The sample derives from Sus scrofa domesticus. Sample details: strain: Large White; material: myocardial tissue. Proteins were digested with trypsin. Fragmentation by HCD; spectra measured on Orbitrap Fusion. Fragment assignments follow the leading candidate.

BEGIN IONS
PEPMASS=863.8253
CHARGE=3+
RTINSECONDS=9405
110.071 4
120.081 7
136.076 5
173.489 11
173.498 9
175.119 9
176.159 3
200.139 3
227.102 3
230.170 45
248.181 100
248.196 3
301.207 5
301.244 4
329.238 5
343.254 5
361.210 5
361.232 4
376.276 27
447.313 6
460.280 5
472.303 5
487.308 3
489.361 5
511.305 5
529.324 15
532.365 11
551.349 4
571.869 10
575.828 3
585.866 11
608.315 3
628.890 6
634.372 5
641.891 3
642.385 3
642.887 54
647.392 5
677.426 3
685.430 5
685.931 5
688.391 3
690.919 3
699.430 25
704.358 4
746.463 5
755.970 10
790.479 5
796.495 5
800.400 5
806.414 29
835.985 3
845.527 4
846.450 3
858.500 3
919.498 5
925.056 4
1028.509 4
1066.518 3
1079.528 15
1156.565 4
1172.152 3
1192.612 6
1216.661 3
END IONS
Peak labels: 175.119 y1, 608.315 y5, 806.414 y7, 919.498 y8, 1079.528 y9, 1192.612 y10, 329.238 b1, 472.303 b4++, 529.324 b5++, 585.866 b6++, 642.887 b7++, 699.430 b8++, 755.970 b9++, 835.985 b10++, 634.372 b7-NH3++, 690.919 b8-NH3++, 301.244 a1, 120.081 immonium F, 230.170 tag ion
Best match: [TMT6plex]-VK[TMT6plex]QENLNLIC[Carbamidomethyl]IPTSFQAR (very high)
Modifications: a TMT 6/10/11-plex tag on the N-terminus, a TMT 6/10/11-plex tag on K2 and carbamidomethylation on C10
Chemical formula: C109[13C]8H195N29[15N]2O32S
Theoretical neutral mass: 2588.4514 Da
Error: +1.0 ppm
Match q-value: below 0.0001
Observed mass: 2588.454 Da
Residues the ladder does not order: K2-E4, P12-T13, S14-A17